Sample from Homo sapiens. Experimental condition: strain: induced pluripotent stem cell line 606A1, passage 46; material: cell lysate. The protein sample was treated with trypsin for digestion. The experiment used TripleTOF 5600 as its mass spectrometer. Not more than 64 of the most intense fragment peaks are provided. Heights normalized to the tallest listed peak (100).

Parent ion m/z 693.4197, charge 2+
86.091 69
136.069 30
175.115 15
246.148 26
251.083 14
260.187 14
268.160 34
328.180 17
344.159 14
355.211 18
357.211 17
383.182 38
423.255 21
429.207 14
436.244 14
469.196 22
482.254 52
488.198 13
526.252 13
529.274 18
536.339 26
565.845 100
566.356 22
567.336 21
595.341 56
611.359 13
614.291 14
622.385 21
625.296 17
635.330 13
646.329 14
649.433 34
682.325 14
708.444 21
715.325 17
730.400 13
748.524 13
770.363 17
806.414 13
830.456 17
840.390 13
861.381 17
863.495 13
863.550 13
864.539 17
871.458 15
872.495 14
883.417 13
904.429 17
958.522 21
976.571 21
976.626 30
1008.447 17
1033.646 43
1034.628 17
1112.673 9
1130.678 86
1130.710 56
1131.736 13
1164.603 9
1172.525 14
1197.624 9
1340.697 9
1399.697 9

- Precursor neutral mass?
  Using (m/z − 1.00728) × 2, the mass is 1384.825 Da.

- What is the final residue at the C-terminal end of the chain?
  K, lysine.

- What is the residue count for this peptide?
  Length: 13 residues.

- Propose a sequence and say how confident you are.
  AALPGLDVLIYLK
Chance of being right: 99%
Competing matches: nothing close

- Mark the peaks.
  565.845 (y10^2), 1130.678 (y10), 595.341 (internal-PGLDVL), 1033.646 (y9), 649.433 (y5), 976.626 (y8), 536.339 (y4), 423.255 (y3), 622.385 (y11^2), 1112.673 (y10-H2O)

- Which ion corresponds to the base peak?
  m/z 565.845, ion y10^2, the last 10 residues (PGLDVLIYLK), charge 2+.

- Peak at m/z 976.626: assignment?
  The identity of the m/z 976.626 peak is y8: the last 8 residues (LDVLIYLK), charge 1+.